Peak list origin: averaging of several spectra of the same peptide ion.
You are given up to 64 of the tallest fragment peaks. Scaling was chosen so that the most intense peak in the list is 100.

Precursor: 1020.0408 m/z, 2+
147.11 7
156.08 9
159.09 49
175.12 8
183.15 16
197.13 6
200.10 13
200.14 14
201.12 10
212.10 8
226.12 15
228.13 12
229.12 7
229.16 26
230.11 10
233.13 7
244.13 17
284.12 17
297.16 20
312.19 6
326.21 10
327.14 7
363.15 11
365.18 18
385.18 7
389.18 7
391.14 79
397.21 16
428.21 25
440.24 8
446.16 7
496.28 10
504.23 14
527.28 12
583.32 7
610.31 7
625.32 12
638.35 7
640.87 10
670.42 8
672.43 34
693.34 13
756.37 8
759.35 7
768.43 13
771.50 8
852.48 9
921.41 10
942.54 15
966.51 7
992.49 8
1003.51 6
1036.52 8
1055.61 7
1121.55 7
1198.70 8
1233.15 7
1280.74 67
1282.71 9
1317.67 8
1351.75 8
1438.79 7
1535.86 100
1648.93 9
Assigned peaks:
y1: 175.12
y6: 670.42
y9: 942.54
y10: 1055.61
y12: 1280.74
y12^2: 640.87
y13: 1351.75
y14: 1438.79
y15: 1535.86
y15^2: 768.43
y16: 1648.93
b3: 391.14
b4: 504.23
b7: 759.35
b3-CH4SO: 327.14
a3: 363.15
internal-NP: 212.10
internal-PQ: 226.12
internal-APQ: 297.16
internal-PLT: 312.19
imm W: 159.09
Proposed peptides:
- M(ox)GWLPSAPQLGTNPLTIAR [98%]
Chemical formula: C91H147N25O26S | Intensity explained: 50% | Residues the ladder does not order: M1-W3, P8-Q9, G11-N13, P14-A18

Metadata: Derived from Escherichia coli. Fragmentation | HCD.